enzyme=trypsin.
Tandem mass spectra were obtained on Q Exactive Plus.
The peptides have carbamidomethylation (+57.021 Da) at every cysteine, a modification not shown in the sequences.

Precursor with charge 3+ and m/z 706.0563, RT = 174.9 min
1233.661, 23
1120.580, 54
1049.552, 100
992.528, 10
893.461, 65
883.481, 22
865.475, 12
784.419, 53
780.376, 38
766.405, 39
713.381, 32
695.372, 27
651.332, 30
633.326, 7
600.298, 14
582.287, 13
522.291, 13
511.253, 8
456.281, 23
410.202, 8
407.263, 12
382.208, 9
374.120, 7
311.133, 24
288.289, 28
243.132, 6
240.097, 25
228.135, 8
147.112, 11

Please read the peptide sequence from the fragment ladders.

The precursor, m/z 706.0563 with charge state 3+, has neutral mass 2115.147 Da.

Take water plus a proton (19.018) as the start and read the y series from the C-terminus:
y1 147.112: +128.094 = K
y3 407.263: +260.151 = a gap that fits F + L/I (order open)
y4 522.291: +115.028 = D
y5 651.332: +129.041 = E
y6 780.376: +129.044 = E
y7 893.461: +113.085 = L/I
y8 992.528: +99.067 = V
y9 1049.552: +57.024 = G
y10 1120.580: +71.028 = A
y11 1233.661: +113.081 = L/I
Delta (MH+ - last y): 882.49 = a gap of unknown composition

b ladder, starting at 1.007 for a proton, read from the N-terminus:
b? 600.298: +599.291 = a gap of unknown composition
b? 713.381: +113.083 = L/I
b? 784.419: +71.038 = A
b? 883.481: +99.062 = V

Partial sequence: [gap 599.291]LAVLAGVLEED[gap 260.151]K. L is written for L/I.

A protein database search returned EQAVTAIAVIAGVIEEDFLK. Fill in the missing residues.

599.291: EQAVTA, 599.291 by calculation
260.151: FL, 260.152 by calculation
The whole peptide comes to 2115.146 Da, against 2115.147 measured.

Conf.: secure, 99%
Interpreted peaks: 147.112 y1, 228.135 int AGV, 240.097 b2-H2O, 243.132 int IE, 311.133 b3-H2O, 374.120 int EED, 407.263 y3, 410.202 b4-H2O, 511.253 b5-H2O, 522.291 y4, 582.287 b6-H2O, 600.298 b6, 633.326 y5-H2O, 651.332 y5, 695.372 b7-H2O, 713.381 b7, 766.405 b8-H2O, 780.376 y6, 784.419 b8, 865.475 b9-H2O, 883.481 b9, 893.461 y7, 992.528 y8, 1049.552 y9, 1120.580 y10, 1233.661 y11